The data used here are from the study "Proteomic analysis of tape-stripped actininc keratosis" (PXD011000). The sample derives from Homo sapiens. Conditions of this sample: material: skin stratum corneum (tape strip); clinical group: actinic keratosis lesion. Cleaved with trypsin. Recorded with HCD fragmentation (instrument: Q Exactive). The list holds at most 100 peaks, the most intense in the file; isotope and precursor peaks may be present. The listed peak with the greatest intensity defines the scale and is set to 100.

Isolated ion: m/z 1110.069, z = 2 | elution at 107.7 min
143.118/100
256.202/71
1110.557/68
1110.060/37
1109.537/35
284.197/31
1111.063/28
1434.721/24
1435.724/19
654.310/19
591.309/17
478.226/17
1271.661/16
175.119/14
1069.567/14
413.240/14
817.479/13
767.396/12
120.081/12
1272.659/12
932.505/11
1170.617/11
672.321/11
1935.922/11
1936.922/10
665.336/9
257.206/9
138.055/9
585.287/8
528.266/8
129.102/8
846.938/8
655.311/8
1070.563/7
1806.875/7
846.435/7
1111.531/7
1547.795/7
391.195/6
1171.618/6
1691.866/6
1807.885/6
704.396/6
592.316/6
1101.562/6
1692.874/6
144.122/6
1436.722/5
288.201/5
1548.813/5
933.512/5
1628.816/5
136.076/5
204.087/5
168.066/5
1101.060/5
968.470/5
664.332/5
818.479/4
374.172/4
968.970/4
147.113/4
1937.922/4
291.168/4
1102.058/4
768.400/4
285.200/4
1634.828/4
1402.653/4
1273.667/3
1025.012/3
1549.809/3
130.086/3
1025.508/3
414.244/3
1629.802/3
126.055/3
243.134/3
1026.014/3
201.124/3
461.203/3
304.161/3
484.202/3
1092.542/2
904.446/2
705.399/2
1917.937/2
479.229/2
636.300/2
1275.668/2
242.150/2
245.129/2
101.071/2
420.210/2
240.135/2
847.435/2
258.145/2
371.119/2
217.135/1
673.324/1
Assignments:
143.118 → a1
256.202 → a2
1110.557 → precursor 2+ M+1
1110.060 → precursor 2+
284.197 → b2
1111.063 → precursor 2+ M+2
1434.721 → y12
1435.724 → y12 M+1
654.310 → b6-H2O
591.309 → y5
478.226 → y4
1271.661 → y11
175.119 → y1
1069.567 → y9
413.240 → b3
817.479 → y7
767.396 → b7-H2O
1272.659 → y11 M+1
932.505 → y8
1170.617 → y10
672.321 → b6
1935.922 → y17
1936.922 → y17 M+1
257.206 → a2 M+1
585.287 → b5
528.266 → b4
846.938 → y15 2+ M+1
655.311 → b6-H2O M+1
1070.563 → y9 M+1
1806.875 → y16
846.435 → y15 2+
1547.795 → y13
391.195 → y3
1171.618 → y10 M+1
1691.866 → y15
1807.885 → y16 M+1
704.396 → y6
592.316 → y5 M+1
1101.562 → precursor-H2O 2+ M+1
1692.874 → y15 M+1
144.122 → a1 M+1
1436.722 → y12 M+2
933.512 → y8 M+1
1628.816 → b14
136.076 → imm Y
1101.060 → precursor-H2O 2+
968.470 → y17 2+
818.479 → y7 M+1
374.172 → y3-NH3
968.970 → y17 2+ M+1
1937.922 → y17 M+2
1102.058 → precursor-H2O 2+ M+2
768.400 → b7-H2O M+1
285.200 → b2 M+1
1634.828 → y14
1402.653 → b12
1273.667 → y11 M+2
1025.012 → y18 2+
1025.508 → y18 2+ M+1
414.244 → b3 M+1
243.134 → int. LE
1026.014 → y18 2+ M+2
201.124 → int. SI
461.203 → y4-NH3
304.161 → y2
705.399 → y6 M+1
1917.937 → y17-H2O
479.229 → y4 M+1
240.135 → int. GSI-H2O
847.435 → y15 2+ M+2
258.145 → int. GSI
673.324 → b6 M+1
ID: (cam)-ILEDGSIYTTHDLILSSER
Confidence: moderate